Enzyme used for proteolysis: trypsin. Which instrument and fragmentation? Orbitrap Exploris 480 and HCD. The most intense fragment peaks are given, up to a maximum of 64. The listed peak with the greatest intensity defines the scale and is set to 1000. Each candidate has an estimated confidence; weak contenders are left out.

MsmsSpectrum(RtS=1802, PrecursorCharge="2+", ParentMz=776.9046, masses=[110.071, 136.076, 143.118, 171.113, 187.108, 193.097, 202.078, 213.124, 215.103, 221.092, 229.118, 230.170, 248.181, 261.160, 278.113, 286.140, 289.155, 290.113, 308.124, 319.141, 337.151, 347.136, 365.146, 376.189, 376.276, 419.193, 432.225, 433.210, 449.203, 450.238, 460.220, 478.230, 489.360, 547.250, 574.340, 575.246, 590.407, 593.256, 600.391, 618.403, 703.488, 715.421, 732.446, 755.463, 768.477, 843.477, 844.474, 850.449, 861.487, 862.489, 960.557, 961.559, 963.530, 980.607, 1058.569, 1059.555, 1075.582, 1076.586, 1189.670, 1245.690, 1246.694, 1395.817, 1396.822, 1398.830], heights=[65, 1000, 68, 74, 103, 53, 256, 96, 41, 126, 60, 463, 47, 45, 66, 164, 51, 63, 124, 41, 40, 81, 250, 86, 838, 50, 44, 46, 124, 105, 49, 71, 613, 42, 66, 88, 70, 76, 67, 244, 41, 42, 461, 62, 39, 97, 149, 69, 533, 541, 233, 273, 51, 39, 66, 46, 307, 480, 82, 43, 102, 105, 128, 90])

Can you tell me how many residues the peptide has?
12 residues.

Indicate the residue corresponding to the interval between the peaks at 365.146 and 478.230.
They sit 113.084 apart, and that matches leucine or isoleucine (L/I) (residue mass 113.084).

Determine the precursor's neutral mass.
1551.795 Da, which is the difference m/z − 1.00728 multiplied by 2.

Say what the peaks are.
376.276 is y1 +K[TMT6plex] | 489.360 is y2 +L | 618.403 is y3 +E | 732.446 is y4 +N | 861.487 is y5 +E | 960.557 is y6 +V | 1075.582 is y7 +D | 1245.690 is y9 +GL | 308.124 is b3 +SGY | 365.146 is b4 +G | 478.230 is b5 +L | 593.256 is b6 +D | 600.391 is y3-H2O | 715.421 is y4-NH3 | 843.477 is y5-H2O | 290.113 is b3-H2O | 347.136 is b4-H2O | 460.220 is b5-H2O | 575.246 is b6-H2O | 337.151 is a4 | 450.238 is a5 | 143.118 is GL-CO internal | 171.113 is GL internal | 187.108 is DV-CO internal | 193.097 is GY-CO internal | 215.103 is DV internal | 221.092 is GY internal | 229.118 is LD internal | 278.113 is GYG internal | 286.140 is GLD internal | 449.203 is YGLD internal | 136.076 is Y immonium | 230.170 is intact tag | 862.489 is y5 13C | 961.559 is y6 13C

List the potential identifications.
SGYGLDVENELK[TMT6plex] (prob. 99%)

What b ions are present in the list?
b3, b4, b5 and b6.

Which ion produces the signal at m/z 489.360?
m/z 489.360 is y2: the last 2 residues (LK), charge 1+.

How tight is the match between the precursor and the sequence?
The error is -2.4 ppm relative to the theoretical m/z of 776.9064.

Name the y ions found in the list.
y1, y2, y3, y4, y5, y6, y7 and y9.